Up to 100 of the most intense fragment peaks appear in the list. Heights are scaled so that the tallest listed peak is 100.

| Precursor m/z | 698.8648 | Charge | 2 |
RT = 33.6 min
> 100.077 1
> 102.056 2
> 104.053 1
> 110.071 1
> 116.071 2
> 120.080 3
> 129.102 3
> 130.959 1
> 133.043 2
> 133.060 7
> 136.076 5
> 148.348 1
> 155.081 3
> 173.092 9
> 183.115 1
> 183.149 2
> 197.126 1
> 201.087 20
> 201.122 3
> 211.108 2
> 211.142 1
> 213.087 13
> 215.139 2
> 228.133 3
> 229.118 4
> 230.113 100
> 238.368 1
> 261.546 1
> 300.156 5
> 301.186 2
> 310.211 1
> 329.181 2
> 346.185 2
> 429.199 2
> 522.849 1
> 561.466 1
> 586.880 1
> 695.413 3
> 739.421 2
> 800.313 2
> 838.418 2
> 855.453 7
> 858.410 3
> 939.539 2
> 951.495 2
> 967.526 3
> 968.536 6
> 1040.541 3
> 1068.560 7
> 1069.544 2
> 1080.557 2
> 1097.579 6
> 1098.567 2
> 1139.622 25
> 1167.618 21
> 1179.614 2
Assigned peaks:
ion	m/z
y2	230.113
a10	1139.622
b10	1167.618
b2	201.087
y2-NH3	213.087
a2	173.092
b9	1068.560
y1	133.060
y7	855.453
y9	1097.579
y8	968.536
b3	300.156
internal-EV	229.118
b7	858.410
y6	695.413
internal-EV-CO	201.122
y7-NH3	838.418
y3	329.181
imm C(cam)	133.043
internal-PL-CO	183.149
b4	429.199
imm E	102.056
internal-EV-H2O	211.108
y10-NH3	1179.614
y9-NH3	1080.557
y8-NH3	951.495
internal-PLV	310.211
internal-PL	211.142
Candidate peptides: {"AEVELC(cam)RPLVPN": "confident"}
Modifications: carbamidomethylation on C6 | Formula: C60H101N17O19S | Backbone bonds with an ion: 9 of 11 | Protein: Alpha-2-macroglobulin (LOC106580921, A0A1S3NRT6) | Species: Salmo salar | Residues whose order the peaks leave open: A1-E2, P8-L9

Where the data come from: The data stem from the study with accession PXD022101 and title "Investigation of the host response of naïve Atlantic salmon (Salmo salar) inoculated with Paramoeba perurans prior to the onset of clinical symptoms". Biological source: Salmo salar. Conditions of this sample: material: blood serum. Digestion enzyme: trypsin. Mass spectrometer Q Exactive, fragmentation HCD.